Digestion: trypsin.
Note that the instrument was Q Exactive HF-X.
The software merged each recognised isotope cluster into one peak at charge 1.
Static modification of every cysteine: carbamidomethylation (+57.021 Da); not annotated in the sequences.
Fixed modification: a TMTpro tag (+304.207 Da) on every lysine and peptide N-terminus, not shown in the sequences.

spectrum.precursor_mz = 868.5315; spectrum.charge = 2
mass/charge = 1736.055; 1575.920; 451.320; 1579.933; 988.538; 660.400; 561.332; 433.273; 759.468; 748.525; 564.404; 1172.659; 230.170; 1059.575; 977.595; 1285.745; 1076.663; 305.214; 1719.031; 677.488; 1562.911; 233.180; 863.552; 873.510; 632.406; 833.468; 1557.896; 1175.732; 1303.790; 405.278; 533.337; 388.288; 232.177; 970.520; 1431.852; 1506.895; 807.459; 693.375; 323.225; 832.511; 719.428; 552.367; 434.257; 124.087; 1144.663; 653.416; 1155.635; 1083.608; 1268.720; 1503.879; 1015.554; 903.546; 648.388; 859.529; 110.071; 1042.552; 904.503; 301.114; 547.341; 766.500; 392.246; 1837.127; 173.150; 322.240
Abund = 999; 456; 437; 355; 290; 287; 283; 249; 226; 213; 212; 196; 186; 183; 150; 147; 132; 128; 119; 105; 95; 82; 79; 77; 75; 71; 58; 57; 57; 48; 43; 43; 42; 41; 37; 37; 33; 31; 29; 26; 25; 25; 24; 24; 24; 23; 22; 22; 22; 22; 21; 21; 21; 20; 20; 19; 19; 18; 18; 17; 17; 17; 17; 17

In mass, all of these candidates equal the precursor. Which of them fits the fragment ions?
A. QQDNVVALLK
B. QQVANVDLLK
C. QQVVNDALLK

Choice C, QQVVNDALLK.

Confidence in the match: very high, 99%
What each peak is: internal NDA 301.11, intact tag 305.21, a1 405.28, b1 433.27, y1 451.32, a2 533.34, b2 561.33, y2 564.40, a3 632.41, b3 660.40, y3 677.49, y4 748.53, b4 759.47, precursor-H2O^2 859.53, y5 863.55, b5 873.51, b6-H2O 970.52, y6 977.60, b6 988.54, b7-NH3 1042.55, b7 1059.58, y7 1076.66, a8 1144.66, b8-NH3 1155.64, b8 1172.66, y8 1175.73, b9-NH3 1268.72, b9 1285.75, y9 1303.79, precursor 1736.06